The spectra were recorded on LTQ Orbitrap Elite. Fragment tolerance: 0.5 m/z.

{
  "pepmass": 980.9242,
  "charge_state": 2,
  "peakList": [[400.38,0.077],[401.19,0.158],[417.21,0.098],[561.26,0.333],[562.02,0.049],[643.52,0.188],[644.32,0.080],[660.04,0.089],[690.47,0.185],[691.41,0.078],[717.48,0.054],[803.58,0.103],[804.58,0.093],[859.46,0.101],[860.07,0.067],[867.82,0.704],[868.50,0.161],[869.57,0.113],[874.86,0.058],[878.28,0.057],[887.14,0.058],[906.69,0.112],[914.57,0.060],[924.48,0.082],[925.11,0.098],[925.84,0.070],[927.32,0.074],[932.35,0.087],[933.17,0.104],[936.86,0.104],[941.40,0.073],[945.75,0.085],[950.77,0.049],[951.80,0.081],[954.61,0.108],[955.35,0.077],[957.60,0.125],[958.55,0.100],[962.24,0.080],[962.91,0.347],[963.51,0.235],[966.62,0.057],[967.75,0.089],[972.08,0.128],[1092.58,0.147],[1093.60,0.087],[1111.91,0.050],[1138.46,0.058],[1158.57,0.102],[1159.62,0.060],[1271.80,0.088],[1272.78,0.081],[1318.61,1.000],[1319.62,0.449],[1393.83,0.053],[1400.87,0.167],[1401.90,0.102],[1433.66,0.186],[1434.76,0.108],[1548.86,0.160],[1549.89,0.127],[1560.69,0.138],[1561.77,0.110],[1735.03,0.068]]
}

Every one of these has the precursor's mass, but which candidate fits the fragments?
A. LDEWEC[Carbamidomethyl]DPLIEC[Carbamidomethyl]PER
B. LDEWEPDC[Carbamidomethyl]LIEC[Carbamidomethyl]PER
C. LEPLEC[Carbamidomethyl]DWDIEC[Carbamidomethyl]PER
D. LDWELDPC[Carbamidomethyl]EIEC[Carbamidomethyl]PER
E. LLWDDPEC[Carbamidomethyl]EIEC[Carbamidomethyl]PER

Answer: E
Compare the matched b and y ions: 10 for A, 10 for B, 10 for C, 12 for D and 20 for E.

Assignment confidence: almost certain, 99%
Matched peaks:
y3	401.19
y4	561.26
y5	690.47
y6	803.58
y7	932.35
y8	1092.58
y10	1318.61
y10++	660.04
y11	1433.66
y11++	717.48
y12	1548.86
y13	1735.03
y13++	867.82
y14++	924.48
b5	643.52
b9	1158.57
b10	1271.80
b11	1400.87
b12	1560.69
y7-H2O	914.57
parent-H2O++	972.08
b5 isotope	644.32
y5 isotope	691.41
y8 isotope	1093.60
b9 isotope	1159.62
b10 isotope	1272.78
y10 isotope	1319.62
b11 isotope	1401.90
y11 isotope	1434.76
y12 isotope	1549.89
b12 isotope	1561.77